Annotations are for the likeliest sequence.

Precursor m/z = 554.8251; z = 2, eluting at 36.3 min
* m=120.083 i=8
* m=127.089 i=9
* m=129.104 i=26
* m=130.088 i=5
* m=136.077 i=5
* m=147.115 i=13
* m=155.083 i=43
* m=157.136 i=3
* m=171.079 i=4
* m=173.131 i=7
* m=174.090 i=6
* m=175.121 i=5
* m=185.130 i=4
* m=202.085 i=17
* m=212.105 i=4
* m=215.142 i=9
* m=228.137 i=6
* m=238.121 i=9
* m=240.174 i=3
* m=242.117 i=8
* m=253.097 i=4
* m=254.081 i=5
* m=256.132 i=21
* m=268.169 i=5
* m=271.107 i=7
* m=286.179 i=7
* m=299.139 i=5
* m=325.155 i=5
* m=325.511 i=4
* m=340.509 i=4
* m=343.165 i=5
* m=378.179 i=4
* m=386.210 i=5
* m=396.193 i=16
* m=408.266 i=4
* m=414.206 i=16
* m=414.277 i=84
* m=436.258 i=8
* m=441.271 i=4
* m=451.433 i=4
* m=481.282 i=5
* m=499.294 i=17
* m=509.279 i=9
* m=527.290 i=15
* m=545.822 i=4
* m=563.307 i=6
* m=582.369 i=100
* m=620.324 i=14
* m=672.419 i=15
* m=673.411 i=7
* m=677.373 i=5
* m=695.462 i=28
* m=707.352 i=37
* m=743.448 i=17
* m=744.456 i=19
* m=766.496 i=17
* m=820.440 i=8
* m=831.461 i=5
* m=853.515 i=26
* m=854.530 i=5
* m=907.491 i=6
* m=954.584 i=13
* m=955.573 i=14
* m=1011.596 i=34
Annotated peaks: 147.115 = y1+; 414.277 = y4+; 582.369 = y6+; 766.496 = y8+; 1011.596 = y11+; 155.083 = b2+; 256.132 = b3+; 343.165 = b4+; 414.206 = b5+; 527.290 = b6+; 129.104 = y1-H2O+; 130.088 = y1-NH3+; 238.121 = b3-H2O+; 325.155 = b4-H2O+; 396.193 = b5-H2O+; 509.279 = b6-H2O+; 677.373 = b8-H2O+; 127.089 = a2+; 228.137 = a3+; 386.210 = a5+; 499.294 = a6+; 545.822 = precursor-H2O++; 157.136 = internal-AL-CO; 185.130 = internal-AL; 268.169 = internal-PGI
Putative peptide: PGTSALPAPGIK [very high, 99%]
Modifications: none
Molecular formula: C50H85N13O15
Calculated monoisotopic mass: 1107.6288 Da
Mass error: +6.2 ppm

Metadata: Sample origin: Homo sapiens. Precursors were fragmented using HCD.